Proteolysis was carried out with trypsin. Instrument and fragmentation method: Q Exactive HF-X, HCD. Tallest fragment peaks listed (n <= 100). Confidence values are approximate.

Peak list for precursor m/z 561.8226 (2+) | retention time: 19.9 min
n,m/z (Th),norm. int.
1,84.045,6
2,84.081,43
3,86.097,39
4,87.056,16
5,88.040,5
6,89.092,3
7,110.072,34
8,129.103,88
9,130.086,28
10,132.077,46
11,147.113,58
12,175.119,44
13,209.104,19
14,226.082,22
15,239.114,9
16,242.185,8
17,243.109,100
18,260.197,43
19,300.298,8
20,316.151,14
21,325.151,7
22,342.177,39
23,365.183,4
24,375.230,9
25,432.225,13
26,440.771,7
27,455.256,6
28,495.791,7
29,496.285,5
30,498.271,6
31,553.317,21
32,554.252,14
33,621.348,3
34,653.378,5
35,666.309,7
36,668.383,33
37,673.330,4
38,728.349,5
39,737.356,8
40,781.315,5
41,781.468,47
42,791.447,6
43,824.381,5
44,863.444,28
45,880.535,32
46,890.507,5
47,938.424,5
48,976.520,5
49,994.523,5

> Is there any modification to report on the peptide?
No.

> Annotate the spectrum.
84.045 -> immonium Q-NH3, 84.081 -> immonium K-NH3, 86.097 -> immonium L/I, 87.056 -> a1+, 88.040 -> immonium D, 110.072 -> immonium H, 129.103 -> y1-H2O+, 130.086 -> y1-NH3+, 147.113 -> y1+, 226.082 -> b2-NH3+, 242.185 -> y2-H2O+, 243.109 -> b2+, 260.197 -> y2+, 325.151 -> b3-NH3+, 342.177 -> b3+, 432.225 -> b7++, 440.771 -> y7++, 455.256 -> b4+, 495.791 -> y8-H2O++, 496.285 -> y8-NH3++, 668.383 -> y5+, 781.468 -> y6+, 863.444 -> b7+, 880.535 -> y7+, 976.520 -> b8+

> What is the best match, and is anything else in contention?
{"NQVIHRDLK": "98%"}

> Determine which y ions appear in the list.
y1, y2, y5, y6 and y7.

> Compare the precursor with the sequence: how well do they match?
The theoretical value, m/z 561.8225, yields a relative error of +0.1 ppm.